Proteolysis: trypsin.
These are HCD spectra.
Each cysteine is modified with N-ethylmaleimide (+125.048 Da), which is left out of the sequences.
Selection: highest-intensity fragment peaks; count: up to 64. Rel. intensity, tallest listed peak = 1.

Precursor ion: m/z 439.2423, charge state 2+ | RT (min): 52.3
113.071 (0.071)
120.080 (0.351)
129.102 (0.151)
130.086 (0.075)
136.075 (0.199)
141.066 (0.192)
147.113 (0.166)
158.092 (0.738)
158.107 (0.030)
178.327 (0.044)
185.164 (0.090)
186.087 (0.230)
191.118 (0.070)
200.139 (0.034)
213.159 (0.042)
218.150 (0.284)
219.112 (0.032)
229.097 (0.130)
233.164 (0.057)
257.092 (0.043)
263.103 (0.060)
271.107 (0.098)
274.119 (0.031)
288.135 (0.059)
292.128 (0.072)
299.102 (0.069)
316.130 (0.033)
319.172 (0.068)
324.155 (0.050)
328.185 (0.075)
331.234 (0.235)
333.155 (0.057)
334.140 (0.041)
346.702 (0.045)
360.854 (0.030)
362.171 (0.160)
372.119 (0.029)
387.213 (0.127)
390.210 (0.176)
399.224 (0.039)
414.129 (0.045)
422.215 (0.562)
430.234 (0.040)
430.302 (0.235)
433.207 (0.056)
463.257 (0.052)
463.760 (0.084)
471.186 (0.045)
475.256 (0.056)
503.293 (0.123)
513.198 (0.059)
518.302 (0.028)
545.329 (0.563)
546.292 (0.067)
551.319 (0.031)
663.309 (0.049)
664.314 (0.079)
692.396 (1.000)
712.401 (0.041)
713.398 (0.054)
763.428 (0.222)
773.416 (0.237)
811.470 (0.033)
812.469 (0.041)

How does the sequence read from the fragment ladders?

Precursor m/z 439.2423, charge 2+, neutral mass 876.470 Da.

y fragments, read from the C-terminus, starting with one water and one proton (19.018):
y1 147.113: +128.095 = K
y2 218.150: +71.037 = A
y3 331.234: +113.084 = L/I
y4 430.302: +99.068 = V
y5 545.329: +115.027 = D
y6 692.396: +147.067 = F
y7 763.428: +71.032 = A
Whole peptide (MH+) minus the last y ion: 114.05 = N

From the N-terminus, the b series, with one proton (1.007) as its origin:
b2 186.087: +185.080 = a gap consistent with A + N, or G + Q
b3 333.155: +147.068 = F

The match is the peptide NAFDVLAK. Its calculated mass is 876.471 Da. Note that the steps do not separate L from I.

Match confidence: 0.99
Fragment ions: 120.080 imm(F), 129.102 y1-H2O, 130.086 y1-NH3, 147.113 y1, 158.092 a2, 185.164 int. VL-CO, 186.087 b2, 191.118 int. AF-CO, 200.139 y2-H2O, 213.159 int. VL, 218.150 y2, 219.112 int. AF, 263.103 int. FD, 316.130 b3-NH3, 328.185 int. DVL, 331.234 y3, 333.155 b3, 334.140 int. AFD, 346.702 y6++, 362.171 int. FDV, 399.224 int. DVLA, 430.234 p-H2O++, 430.302 y4, 433.207 int. AFDV, 475.256 int. FDVL, 545.329 y5, 692.396 y6, 763.428 y7